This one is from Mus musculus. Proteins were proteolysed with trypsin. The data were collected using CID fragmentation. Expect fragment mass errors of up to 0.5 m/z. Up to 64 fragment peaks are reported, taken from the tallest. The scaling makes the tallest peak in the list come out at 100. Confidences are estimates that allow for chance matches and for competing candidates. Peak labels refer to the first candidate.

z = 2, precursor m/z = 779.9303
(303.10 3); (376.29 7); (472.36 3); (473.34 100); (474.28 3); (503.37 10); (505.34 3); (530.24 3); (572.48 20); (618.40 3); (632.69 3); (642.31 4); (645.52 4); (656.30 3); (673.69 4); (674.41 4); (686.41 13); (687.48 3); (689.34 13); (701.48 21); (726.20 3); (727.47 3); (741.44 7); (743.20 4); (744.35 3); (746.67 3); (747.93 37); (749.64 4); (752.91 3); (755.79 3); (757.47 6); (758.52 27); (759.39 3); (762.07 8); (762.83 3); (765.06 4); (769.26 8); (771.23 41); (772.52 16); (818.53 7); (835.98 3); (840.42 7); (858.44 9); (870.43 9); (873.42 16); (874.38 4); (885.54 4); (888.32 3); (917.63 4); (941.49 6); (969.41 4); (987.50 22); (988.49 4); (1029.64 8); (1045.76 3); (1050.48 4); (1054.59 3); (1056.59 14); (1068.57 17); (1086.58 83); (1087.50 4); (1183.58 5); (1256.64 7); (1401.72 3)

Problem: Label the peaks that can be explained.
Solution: 376.29 y1, 473.34 y2, 572.48 y3, 701.48 y4, 772.52 y5, 885.54 y6, 1029.64 y8, 530.24 b5, 674.41 b7, 858.44 b9, 987.50 b10, 1086.58 b11, 1183.58 b12, 656.30 b7-H2O, 840.42 b9-H2O, 969.41 b10-H2O, 1068.57 b11-H2O, 771.23 parent-H2O^2, 474.28 y2 isotope, 988.49 b10 isotope, 1087.50 b11 isotope

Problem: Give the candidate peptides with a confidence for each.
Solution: LVDSDGSLAEVPK[TMT6plex]
Probability correct: 0.99